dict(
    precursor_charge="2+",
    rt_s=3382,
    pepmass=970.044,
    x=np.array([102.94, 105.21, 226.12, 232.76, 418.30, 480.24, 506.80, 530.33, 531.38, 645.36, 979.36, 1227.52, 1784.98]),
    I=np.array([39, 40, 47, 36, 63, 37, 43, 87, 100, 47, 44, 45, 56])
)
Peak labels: y4 at 530.33, y5 at 645.36, b1 at 418.30, b2 at 531.38
Peptide matches:
  [TMTpro]-LLVLYSGEDDELLR, fairly high, 90%
Modified residues: a TMTpro tag on the N-terminus
Protein: Protein unc-45 homolog A (Unc45a, Q99KD5)
Residues: 822-835
Protein's organism: Mus musculus

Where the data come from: Source species: Mus musculus. Recorded for this sample: material: medial prefrontal cortex. Enzymatic digestion was performed using trypsin. Instrument: Orbitrap Fusion Lumos.